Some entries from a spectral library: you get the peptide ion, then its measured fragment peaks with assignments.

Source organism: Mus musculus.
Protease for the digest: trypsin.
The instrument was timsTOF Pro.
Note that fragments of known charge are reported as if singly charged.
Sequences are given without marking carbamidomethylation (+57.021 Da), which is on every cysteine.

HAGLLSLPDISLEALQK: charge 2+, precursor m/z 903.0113
[209.100, 0.028](b2) [250.123, 0.027] [267.124, 0.026] [267.170, 0.031] [270.175, 0.040] [288.127, 0.040] [288.201, 0.025] [306.147, 0.028]
[330.179, 0.027] [341.180, 0.024] [348.187, 0.026] [379.211, 0.090](b4) [381.204, 0.029] [394.225, 0.027] [408.203, 0.035] [459.289, 0.061](y4)
[460.235, 0.028] [464.292, 0.060](a5) [476.205, 0.038] [492.290, 0.053](b5) [508.274, 0.034] [543.307, 0.041] [555.269, 0.033] [557.370, 0.085]
[579.317, 0.073](b6) [587.287, 0.026] [588.337, 0.026](y5) [589.299, 0.085] [589.333, 0.034] [608.247, 0.026] [617.257, 0.025] [664.411, 0.029](a7)
[672.410, 0.048] [674.396, 0.140](b7-18) [683.327, 0.027] [692.410, 0.143](b7) [701.423, 0.049](y6) [711.397, 0.025] [736.297, 0.025] [787.433, 0.033]
[788.438, 0.046](y7) [863.441, 0.026] [888.482, 0.028] [894.023, 0.025](precursor-18(2+)) [894.379, 0.034] [907.375, 0.058] [979.401, 0.040] [989.531, 0.060]
[1017.530, 0.030] [1018.569, 0.046] [1057.936, 0.025] [1088.593, 0.041] [1102.608, 0.030] [1113.609, 0.121](y10) [1199.667, 0.354](b12-18) [1201.689, 0.036]
[1300.737, 0.044] [1309.685, 0.053] [1314.726, 0.064] [1347.745, 0.029] [1371.756, 0.047] [1787.995, 0.160] [1805.017, 1.000](precursor) [2452.417, 0.033]
ID confidence: 0.99